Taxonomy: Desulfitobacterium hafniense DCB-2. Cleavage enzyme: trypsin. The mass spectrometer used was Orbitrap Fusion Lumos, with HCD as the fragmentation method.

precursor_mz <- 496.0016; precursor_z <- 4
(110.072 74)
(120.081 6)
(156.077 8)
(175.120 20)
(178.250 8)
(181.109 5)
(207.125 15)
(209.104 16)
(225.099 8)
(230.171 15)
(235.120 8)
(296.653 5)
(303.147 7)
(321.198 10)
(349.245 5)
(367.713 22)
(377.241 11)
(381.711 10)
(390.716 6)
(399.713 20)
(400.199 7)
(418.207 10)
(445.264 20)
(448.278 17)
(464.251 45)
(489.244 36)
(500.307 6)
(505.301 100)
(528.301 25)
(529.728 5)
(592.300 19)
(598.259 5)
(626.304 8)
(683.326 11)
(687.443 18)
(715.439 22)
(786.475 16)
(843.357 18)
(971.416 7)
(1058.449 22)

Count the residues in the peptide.
16 residues in total.

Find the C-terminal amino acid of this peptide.
The residue is arginine (R).

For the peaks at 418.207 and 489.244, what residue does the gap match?
Observed 71.037, residue mass 71.037, matched to alanine (A).

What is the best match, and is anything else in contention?
[TMT6plex]-FAGPLAHSQC[Carbamidomethyl]GHAQDR [0.99]

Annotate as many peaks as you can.
- 505.30: b3
- 110.07: Imm-H
- 489.24: y4
- 1058.45: y9
- 715.44: b5
- 175.12: y1
- 843.36: y7
- 687.44: a5
- 448.28: b2
- 786.48: b6
- 209.10: internal-AH
- 230.17: cleaved tag
- 683.33: y6
- 377.24: b1
- 418.21: y3
- 225.10: internal-HS
- 626.30: y5
- 400.20: y3-H2O
- 971.42: y8
- 120.08: Imm-F
- 181.11: internal-AH-CO
- 349.25: a1
- 529.73: y9++
- 598.26: y10++